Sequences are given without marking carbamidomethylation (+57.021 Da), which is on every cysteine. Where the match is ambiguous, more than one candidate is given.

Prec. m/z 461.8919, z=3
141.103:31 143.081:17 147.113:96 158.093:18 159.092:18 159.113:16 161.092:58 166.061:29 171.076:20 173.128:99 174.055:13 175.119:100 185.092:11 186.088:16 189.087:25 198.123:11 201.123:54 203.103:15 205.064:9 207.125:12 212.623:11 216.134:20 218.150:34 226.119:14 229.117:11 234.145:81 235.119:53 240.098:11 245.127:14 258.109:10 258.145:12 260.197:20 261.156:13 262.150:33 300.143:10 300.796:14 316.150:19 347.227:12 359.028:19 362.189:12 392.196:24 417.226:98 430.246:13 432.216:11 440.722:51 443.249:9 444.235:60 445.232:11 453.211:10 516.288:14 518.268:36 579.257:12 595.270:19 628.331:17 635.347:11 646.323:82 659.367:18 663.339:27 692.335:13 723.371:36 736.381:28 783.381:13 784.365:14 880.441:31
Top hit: TSSLDPHQSQQR - confident
Modifications: none
Chemical formula: C55H90N20O22
Precursor error: +0.0 ppm
Share of listed intensity explained: 29%
Backbone bonds with an ion: 6 of 11
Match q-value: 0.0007
Organism: Rattus norvegicus
Observed mass: 1382.654 Da
Explained peaks: 158.093 y1-17, 161.092 a2, 171.076 b2-18, 175.119 y1, 189.087 b2, 258.109 b3-18, 316.150 int(SLD), 392.196 y6^2+, 440.722 y7^2+, 518.268 y4, 646.323 y5, 692.335 parent^2+, 783.381 y6, 880.441 y7

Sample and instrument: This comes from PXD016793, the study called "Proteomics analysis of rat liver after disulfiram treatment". Source organism: Rattus norvegicus. Recorded for this sample: strain: Sprague-Dawley; material: liver; treatment: disulfiram; dose: 100 mg/kg body weight; medium: standard diet; time: 12 weeks. Cleavage enzyme: trypsin. For these measurements the instrument was Q Exactive and fragmentation was done by HCD.